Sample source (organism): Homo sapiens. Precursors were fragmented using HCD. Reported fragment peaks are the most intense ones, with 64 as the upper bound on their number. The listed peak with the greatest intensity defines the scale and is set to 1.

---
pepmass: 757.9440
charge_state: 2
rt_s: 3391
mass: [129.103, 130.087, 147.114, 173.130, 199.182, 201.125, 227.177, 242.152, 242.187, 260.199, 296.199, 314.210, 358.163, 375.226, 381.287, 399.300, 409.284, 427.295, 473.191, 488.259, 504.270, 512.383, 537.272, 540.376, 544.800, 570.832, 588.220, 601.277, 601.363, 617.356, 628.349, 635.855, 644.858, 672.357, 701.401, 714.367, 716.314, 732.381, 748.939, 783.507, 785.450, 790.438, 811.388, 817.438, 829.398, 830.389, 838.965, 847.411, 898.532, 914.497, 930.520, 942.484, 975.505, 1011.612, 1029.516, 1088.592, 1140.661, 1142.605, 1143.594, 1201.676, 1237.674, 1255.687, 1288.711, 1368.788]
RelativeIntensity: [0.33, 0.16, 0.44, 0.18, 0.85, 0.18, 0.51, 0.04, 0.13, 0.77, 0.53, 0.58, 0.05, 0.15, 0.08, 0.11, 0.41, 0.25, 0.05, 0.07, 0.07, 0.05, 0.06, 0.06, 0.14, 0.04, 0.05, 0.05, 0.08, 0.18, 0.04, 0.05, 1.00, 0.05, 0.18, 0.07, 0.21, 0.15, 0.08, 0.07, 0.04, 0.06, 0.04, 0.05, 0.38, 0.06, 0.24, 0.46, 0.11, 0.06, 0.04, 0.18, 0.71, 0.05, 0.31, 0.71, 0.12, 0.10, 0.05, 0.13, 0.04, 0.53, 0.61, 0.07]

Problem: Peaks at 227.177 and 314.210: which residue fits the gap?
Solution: The separation is 87.033, consistent with serine (S) at residue mass 87.032.

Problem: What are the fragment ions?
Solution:
129.103: y1-H2O
130.087: y1-NH3
147.114: y1
173.130: IS-CO internal
199.182: a2
201.125: IS internal
227.177: b2
242.187: y2-H2O
260.199: y2
296.199: b3-H2O
314.210: b3
358.163: DLE internal
375.226: y3
399.300: a4
409.284: b4-H2O
427.295: b4
473.191: DDLE internal
488.259: y8^2
504.270: y4
512.383: a5
540.376: b5
544.800: y9^2
570.832: b10^2
617.356: y5
628.349: b11^2
635.855: y11-H2O^2
644.858: y11^2
701.401: y12^2
714.367: y6-H2O
732.381: y6
748.939: parent-H2O^2
783.507: b7
829.398: y7-H2O
830.389: y7-NH3
847.411: y7
898.532: b8
975.505: y8
1011.612: b9
1088.592: y9
1140.661: b10
1201.676: y10
1237.674: b11-H2O
1255.687: b11
1288.711: y11

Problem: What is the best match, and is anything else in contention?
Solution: LISIIKDDLEDIK, probability 0.99